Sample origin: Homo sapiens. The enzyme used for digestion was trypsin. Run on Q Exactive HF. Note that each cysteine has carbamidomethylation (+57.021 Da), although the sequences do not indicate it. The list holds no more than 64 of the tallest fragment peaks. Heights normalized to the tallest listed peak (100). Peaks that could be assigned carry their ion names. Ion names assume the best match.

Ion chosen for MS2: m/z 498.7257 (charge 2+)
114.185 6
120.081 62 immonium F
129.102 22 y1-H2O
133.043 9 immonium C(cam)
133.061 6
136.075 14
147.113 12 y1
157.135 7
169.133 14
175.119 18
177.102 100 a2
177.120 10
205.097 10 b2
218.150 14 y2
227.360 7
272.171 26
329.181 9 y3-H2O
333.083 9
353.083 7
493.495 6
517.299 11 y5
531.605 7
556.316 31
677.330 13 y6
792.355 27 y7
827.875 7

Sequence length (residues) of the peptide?
The peptide is 9 residues long.

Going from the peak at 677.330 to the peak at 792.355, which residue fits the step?
The separation is 115.025, consistent with aspartate (D) at residue mass 115.027.

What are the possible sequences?
GFDCGLEAK
Est. probability: 99%
Alternatives: none close

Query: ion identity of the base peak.
m/z 177.102: a2, the first 2 residues (GF), charge 1+, minus CO.

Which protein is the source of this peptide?
Alpha-mannosidase 2x (MAN2A2, P49641), residues 1080 to 1088.

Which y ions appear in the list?
y1, y2, y5, y6 and y7.

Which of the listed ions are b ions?
b2.